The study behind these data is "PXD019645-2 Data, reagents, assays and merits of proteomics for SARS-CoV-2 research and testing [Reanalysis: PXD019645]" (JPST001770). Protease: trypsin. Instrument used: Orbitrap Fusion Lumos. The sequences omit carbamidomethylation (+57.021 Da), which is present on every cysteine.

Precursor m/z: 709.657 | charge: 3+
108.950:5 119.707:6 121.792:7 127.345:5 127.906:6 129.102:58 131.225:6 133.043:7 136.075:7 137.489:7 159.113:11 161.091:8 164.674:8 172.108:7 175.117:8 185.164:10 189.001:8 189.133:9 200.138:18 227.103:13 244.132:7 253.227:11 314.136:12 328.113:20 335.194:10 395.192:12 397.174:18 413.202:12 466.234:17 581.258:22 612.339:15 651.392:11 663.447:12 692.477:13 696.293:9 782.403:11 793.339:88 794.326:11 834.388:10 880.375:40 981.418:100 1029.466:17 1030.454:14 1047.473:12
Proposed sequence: AKPESVSTCSVTSPDDMSTK
Reliability: 99%
Chemical formula: C85H143N23O36S2 | Bonds covered: 10 of 19 | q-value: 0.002 | Observed mass: 2125.949 Da | Stretches of unproven order: A1-K2, P3-V6, S7-S10, S18-K20
Annotated peaks: 335.194 is y3 | 466.234 is y4 | 581.258 is y5 | 696.293 is y6 | 793.339 is y7 | 397.174 is y7^2 | 880.375 is y8 | 981.418 is y9 | 200.138 is b2 | 612.339 is b6 | 1047.473 is b10 | 129.102 is y1-H2O | 782.403 is b8-H2O | 1029.466 is b10-H2O | 1030.454 is b10-NH3 | 227.103 is int(PE) | 314.136 is int(PES) | 328.113 is int(PDD) | 413.202 is int(PESV) | 133.043 is immonium C(cam)